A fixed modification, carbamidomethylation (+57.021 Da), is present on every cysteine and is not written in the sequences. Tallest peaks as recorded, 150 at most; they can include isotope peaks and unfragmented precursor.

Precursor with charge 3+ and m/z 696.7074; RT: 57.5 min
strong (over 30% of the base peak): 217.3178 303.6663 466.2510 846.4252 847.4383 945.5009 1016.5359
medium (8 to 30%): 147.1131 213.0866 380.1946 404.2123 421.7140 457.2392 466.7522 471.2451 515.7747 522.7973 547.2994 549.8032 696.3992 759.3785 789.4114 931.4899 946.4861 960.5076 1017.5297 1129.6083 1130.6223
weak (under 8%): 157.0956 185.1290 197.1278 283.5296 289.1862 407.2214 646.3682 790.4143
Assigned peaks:
* 846.4252 = y10
* 945.5009 = y11
* 1016.5359 = y12
* 759.3785 = b6
* 547.2994 = b4
* 789.4114 = y9
* 1129.6083 = y13
* 471.2451 = b8-H2O++
* 213.0866 = internal PD
* 404.2123 = y4
* 380.1946 = b6++
* 147.1131 = y1
* 421.7140 = b7-H2O++
* 790.4143 = y9 isotope
* 289.1862 = y3
* 157.0956 = internal VG
* 185.1290 = internal IA
Best match: RDFKPDTVIAVGGGSALDAAK
Chance of being right: 0.99
Lower-ranked matches: none
Mods: none; Chemical formula: C91H150N26O30; Precursor error: -0.4 ppm; Matched intensity: 54%; Backbone bonds with an ion: 10 of 20; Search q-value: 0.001; From protein: Aldehyde-alcohol dehydrogenase (adhE, A0AAX1K2M4); Taxon: Streptococcus mutans; Specificity: one end was not made by the enzyme; Residues the ladder does not order: R1-K4, P5-D6, T7-V8, G13-L17

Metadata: The origin of the sample is Streptococcus mutans serotype C. The sample: material: cytoplasmic membrane; medium: Terleckyj defined medium; genotype: wild type. The digesting enzyme was trypsin. The instrument was Q Exactive HF.